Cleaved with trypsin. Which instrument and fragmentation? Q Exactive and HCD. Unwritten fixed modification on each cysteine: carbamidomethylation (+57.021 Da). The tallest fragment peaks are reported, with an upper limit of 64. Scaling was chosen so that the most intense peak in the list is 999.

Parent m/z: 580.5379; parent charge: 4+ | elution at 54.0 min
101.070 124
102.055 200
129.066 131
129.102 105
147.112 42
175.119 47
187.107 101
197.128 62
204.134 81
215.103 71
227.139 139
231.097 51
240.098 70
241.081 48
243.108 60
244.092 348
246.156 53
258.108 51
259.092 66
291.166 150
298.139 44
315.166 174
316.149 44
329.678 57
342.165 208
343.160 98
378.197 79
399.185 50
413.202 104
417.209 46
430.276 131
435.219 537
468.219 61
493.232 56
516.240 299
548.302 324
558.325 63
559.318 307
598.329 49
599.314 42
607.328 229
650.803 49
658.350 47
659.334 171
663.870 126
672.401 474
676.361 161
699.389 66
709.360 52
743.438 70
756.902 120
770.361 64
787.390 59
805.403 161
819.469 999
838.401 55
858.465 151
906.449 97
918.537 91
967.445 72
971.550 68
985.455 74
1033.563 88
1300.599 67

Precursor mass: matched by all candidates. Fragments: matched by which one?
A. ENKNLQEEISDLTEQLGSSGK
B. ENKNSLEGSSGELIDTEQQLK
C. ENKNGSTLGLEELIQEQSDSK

Option: A; peptide: ENKNLQEEISDLTEQLGSSGK. Match counts for b and y ions: 15 for A, 2 for B and 2 for C.

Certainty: very strong
Annotation: 147.112 y1, 204.134 y2, 291.166 y3, 378.197 y4, 435.219 y5, 548.302 y6, 676.361 y7, 805.403 y8, 906.449 y9, 244.092 b2, 599.314 b5, 985.455 b8, 493.232 b8^2, 1300.599 b11, 650.803 b11^2, 129.102 y1-H2O, 187.107 y2-NH3, 417.209 y5-H2O, 658.350 y7-H2O, 659.334 y7-NH3, 329.678 y7-H2O^2, 787.390 y8-H2O, 468.219 b4-H2O, 709.360 b6-H2O, 838.401 b7-H2O, 967.445 b8-H2O, 102.055 a1, 298.139 internal ISD-H2O, 316.149 internal ISD, 101.070 immonium Q
Likely interfering peptide: GADVFLEALAR (2+), giving 129.066 b2, 175.119 y1, 246.156 y2, 343.160 b4, 430.276 y4, 559.318 y5, 672.401 y6, 819.469 y7, 918.537 y8, 1033.563 y9